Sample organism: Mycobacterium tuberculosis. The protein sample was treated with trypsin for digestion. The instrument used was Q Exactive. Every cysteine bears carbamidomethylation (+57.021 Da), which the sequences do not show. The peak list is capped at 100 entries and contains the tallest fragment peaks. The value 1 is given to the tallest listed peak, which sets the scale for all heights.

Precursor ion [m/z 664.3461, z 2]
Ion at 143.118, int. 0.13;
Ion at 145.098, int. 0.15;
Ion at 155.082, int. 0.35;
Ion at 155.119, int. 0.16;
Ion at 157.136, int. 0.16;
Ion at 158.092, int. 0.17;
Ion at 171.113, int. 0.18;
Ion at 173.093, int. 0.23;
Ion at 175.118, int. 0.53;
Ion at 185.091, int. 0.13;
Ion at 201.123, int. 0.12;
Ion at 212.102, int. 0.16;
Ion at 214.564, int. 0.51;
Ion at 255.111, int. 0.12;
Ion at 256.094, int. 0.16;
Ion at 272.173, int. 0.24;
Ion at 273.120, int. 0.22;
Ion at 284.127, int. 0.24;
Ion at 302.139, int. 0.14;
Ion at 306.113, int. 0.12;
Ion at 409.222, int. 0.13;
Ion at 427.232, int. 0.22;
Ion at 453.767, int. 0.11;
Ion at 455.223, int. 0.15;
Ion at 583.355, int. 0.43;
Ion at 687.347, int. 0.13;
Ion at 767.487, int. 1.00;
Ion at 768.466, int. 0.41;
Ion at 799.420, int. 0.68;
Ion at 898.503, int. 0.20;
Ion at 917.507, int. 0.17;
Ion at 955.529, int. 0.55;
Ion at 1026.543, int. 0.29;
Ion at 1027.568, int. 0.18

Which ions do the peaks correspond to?
145.098 → a2+
155.082 → b2-H2O+
158.092 → y1-NH3+
173.093 → b2+
175.118 → y1+
272.173 → y2+
284.127 → b3-H2O+
302.139 → b3+
583.355 → y5+
799.420 → y7+
898.503 → y8+
955.529 → y9+
1026.543 → y10+

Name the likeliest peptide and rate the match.
ATEAGVSEPTLPR
Estimated confidence: confident, 99%
Close rivals: none